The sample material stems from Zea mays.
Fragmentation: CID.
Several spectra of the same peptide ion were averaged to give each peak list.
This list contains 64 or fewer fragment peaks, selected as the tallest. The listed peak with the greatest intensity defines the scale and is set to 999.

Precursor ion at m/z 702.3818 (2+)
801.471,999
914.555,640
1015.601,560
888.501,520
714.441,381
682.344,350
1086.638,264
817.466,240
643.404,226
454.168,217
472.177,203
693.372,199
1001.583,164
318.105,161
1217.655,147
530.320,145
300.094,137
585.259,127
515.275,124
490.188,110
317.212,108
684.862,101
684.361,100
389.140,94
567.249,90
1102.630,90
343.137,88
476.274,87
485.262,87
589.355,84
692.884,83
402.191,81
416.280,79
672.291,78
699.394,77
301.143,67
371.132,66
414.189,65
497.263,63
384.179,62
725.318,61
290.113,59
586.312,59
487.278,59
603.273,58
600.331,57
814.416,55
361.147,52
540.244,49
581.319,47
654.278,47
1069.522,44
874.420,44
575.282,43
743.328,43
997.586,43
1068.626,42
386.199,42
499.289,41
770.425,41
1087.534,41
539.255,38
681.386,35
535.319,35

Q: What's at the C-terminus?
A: K = lysine.

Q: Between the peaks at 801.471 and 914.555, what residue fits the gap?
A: Subtraction gives 113.084, which matches the residue mass of leucine or isoleucine (L/I) (113.084).

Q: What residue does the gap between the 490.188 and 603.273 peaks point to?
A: The observed gap, 113.085, agrees with the residue mass of leucine or isoleucine (L/I), 113.084.

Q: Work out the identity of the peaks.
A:
  317.212 y3 +LGK
  416.280 y4 +V
  530.320 y5 +N
  643.404 y6 +L
  714.441 y7 +A
  801.471 y8 +S
  914.555 y9 +L
  1015.601 y10 +T
  1086.638 y11 +A
  318.105 b3 +EGM
  389.140 b4 +A
  490.188 b5 +T
  603.273 b6 +L
  874.420 b9 +SAL
  1087.534 b11 +NV
  997.586 y10-H2O
  1068.626 y11-H2O
  600.331 y12-H2O++
  300.094 b3-H2O
  371.132 b4-H2O
  472.177 b5-H2O
  585.259 b6-H2O
  672.291 b7-H2O
  743.328 b8-H2O
  1069.522 b11-H2O
  290.113 a3
  361.147 a4
  575.282 a6
  693.372 parent-H2O++
  386.199 int SALN

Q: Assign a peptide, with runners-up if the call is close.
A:
1. EGMATLSALNVLGK - very high, 99%

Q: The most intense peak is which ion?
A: Peak at m/z 801.471, assigned y8: the last 8 residues (SALNVLGK), charge 1+.

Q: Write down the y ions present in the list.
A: y3, y4, y5, y6, y7, y8, y9, y10 and y11.

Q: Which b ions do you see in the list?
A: b3, b4, b5, b6, b9 and b11.